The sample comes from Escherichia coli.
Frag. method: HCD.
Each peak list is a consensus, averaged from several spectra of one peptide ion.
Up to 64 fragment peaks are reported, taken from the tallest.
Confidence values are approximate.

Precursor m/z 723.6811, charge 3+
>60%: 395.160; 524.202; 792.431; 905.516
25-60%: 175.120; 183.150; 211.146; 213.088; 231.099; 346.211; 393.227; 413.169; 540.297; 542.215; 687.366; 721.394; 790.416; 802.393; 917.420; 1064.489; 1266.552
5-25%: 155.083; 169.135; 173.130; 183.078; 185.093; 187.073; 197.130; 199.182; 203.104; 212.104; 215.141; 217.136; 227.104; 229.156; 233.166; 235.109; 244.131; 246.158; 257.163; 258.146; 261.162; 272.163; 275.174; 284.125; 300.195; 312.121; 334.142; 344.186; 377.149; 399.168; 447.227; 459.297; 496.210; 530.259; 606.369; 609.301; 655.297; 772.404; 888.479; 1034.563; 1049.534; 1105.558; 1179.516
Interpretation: IFKQDASISDFDDFFFAR (almost certain, 99%)
Modified residues: none
Monoisotopic mass: 2168.0215 Da
Matched intensity: 30%
Labelled peaks: {"y7": 917.420, "y5": 687.366, "y6": 802.393, "y10": 1266.552, "y4": 540.297, "y8": 1064.489, "y1": 175.120, "b7": 790.416, "y3": 393.227, "y9": 1179.516, "a2": 233.166, "b7-H2O": 772.404, "y2": 246.158, "b10": 1105.558, "b2": 261.162, "ASI internal": 272.163, "y5^2+": 344.186}